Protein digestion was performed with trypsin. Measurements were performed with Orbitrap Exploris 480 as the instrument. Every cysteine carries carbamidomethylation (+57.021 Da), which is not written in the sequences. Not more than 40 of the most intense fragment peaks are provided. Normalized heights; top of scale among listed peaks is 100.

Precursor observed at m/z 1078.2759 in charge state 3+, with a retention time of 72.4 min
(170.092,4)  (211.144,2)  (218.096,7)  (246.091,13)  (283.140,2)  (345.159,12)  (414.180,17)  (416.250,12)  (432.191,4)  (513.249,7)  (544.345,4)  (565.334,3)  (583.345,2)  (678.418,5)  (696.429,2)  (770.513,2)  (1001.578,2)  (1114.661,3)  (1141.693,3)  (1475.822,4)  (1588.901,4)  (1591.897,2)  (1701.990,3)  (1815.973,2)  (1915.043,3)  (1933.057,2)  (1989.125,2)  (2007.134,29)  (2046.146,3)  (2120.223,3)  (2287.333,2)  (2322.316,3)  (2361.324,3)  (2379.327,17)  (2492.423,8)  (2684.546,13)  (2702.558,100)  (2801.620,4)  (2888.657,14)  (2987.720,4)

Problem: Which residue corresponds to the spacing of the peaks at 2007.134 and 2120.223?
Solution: The interval measures 113.089 and matches leucine or isoleucine (L/I), residue mass 113.084.

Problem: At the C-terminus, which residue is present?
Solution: K = lysine.

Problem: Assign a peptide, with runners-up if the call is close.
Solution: NMVSVPLIGTTIPHAILGNYGAGSVLLKPATK, 0.99

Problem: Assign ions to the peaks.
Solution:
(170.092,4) [?]  (211.144,2) [int(PL)]  (218.096,7) [a2]  (246.091,13) [b2]  (283.140,2) [?]  (345.159,12) [b3]  (414.180,17) [b4-H2O]  (416.250,12) [y4]  (432.191,4) [b4]  (513.249,7) [b5-H2O]  (544.345,4) [y5]  (565.334,3) [?]  (583.345,2) [int(PLIGTT)]  (678.418,5) [?]  (696.429,2) [?]  (770.513,2) [y7]  (1001.578,2) [?]  (1114.661,3) [?]  (1141.693,3) [y12]  (1475.822,4) [y15]  (1588.901,4) [y16]  (1591.897,2) [?]  (1701.990,3) [y17]  (1815.973,2) [?]  (1915.043,3) [?]  (1933.057,2) [?]  (1989.125,2) [y20-H2O]  (2007.134,29) [y20]  (2046.146,3) [?]  (2120.223,3) [y21]  (2287.333,2) [?]  (2322.316,3) [y23]  (2361.324,3) [y24-H2O]  (2379.327,17) [y24]  (2492.423,8) [y25]  (2684.546,13) [y27-H2O]  (2702.558,100) [y27]  (2801.620,4) [y28]  (2888.657,14) [y29]  (2987.720,4) [y30]

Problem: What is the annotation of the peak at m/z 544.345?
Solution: m/z 544.345 is y5: the last 5 residues (KPATK), charge 1+.

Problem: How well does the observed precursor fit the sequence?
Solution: Using the theoretical m/z of 1078.2757, one obtains an error of +0.2 ppm.

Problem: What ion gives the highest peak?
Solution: m/z 2702.558 is due to y27, that is, the last 27 residues (PLIGTTIPHAILGNYGAGSVLLKPATK), charge 1+.